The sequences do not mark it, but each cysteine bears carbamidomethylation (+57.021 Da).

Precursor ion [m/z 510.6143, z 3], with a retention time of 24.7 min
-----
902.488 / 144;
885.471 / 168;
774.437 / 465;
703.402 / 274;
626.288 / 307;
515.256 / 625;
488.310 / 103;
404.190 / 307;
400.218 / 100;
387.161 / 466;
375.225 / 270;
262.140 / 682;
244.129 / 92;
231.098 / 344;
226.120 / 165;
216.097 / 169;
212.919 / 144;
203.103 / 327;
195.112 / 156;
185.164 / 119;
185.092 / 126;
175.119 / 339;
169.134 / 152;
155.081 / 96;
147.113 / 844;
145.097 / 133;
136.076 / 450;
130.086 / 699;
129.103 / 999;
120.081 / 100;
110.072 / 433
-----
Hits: {"RDDKIQASQLLDK": "almost certain"}
Precursor error: +0.1 ppm
Intensity explained: 62%
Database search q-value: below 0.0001
Precursor neutral mass: 1528.821 Da
Stretches of unproven order: R1-D3, S8-Q9
Fragment ions: 129.10 (y1-H2O), 147.11 (y1), 130.09 (y1-NH3), 262.14 (y2), 515.26 (b4), 387.16 (b3), 774.44 (y7), 703.40 (y6), 375.23 (y3), 216.10 (internal-SQ), 885.47 (y8-NH3), 902.49 (y8), 488.31 (y4), 400.22 (internal-IQAS), 244.13 (y2-H2O)

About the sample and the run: The sample is from Microbacterium sp. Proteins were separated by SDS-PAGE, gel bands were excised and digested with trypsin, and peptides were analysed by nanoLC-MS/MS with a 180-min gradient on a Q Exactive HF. Experimental condition: strain: HG3. Protein cleavage by trypsin. Instrument for these spectra: Q Exactive HF.